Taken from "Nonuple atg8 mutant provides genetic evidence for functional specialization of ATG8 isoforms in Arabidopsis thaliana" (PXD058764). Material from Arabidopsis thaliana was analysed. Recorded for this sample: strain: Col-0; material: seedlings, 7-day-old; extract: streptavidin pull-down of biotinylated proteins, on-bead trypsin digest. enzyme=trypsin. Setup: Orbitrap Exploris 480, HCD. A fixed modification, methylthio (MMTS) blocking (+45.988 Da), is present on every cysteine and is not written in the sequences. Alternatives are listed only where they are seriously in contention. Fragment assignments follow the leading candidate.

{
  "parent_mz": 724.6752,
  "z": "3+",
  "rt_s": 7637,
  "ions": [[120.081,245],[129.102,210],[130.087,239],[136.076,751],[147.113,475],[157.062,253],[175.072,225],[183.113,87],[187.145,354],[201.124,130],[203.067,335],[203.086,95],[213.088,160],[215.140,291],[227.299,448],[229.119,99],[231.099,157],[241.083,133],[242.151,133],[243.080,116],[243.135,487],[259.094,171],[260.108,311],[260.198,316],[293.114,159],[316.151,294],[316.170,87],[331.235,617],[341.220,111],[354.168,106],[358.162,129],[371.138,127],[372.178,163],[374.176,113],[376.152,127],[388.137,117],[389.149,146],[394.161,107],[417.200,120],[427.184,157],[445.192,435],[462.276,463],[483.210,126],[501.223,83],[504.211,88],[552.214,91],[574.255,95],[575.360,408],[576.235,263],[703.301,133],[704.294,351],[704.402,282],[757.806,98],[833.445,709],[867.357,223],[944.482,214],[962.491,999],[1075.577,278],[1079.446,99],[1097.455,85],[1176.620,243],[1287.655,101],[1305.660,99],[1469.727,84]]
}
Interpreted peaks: y1 +K = 147.113, y2 +L = 260.198, y3 +A = 331.235, y4 +M = 462.276, y5 +L = 575.360, y6 +E = 704.402, y7 +E = 833.445, y8 +Q[Deamidated] = 962.491, y9 +L = 1075.577, y10 +T = 1176.620, y11 +E = 1305.660, b2 +SD = 203.067, b3 +L = 316.151, b4 +E = 445.192, b5 +M = 576.235, b6 +Q = 704.294, b7 +Y = 867.357, b9 +ET = 1097.455, y1-H2O = 129.102, y1-NH3 = 130.087, y8-H2O = 944.482, y11-H2O = 1287.655, b4-H2O = 427.184, b9-H2O = 1079.446, a2 = 175.072, a4 = 417.200, int. TL-CO = 187.145, int. DL-CO = 201.124, int. MA = 203.086, int. ET-H2O = 213.088, int. TL = 215.140, int. DL = 229.119, int. ET = 231.099, int. Q[Deamidated]E-H2O = 241.083, int. LE = 243.135, int. Q[Deamidated]E = 259.094, int. MQ = 260.108, int. YE = 293.114, int. LMA = 316.170, int. LQ[Deamidated]E-H2O = 354.168, int. DLE = 358.162, int. EMQ-H2O = 371.138, int. LQ[Deamidated]E = 372.178, int. LEM = 374.176, int. YET-H2O = 376.152, int. Q[Deamidated]EE = 388.137, int. EMQ = 389.149, int. YET = 394.161, int. LQ[Deamidated]EE = 501.223, int. EMQY = 552.214, immonium Y = 136.076
Likeliest peptide: SDLEMQYETLQ[Deamidated]EELMALK
Probability: 99%
Modified residues: deamidation on Q11
Elemental formula: C93H150N20O35S2
Theoretical neutral mass: 2171.0014 Da
Precursor mass error: +1.1 ppm
Backbone bonds with an ion: 16 of 17
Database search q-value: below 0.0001
From protein: Keratin, type I cytoskeletal 9 (KRT9, P35527)
Neutral mass: 2171.004 Da
Stretches of unproven order: S1-D2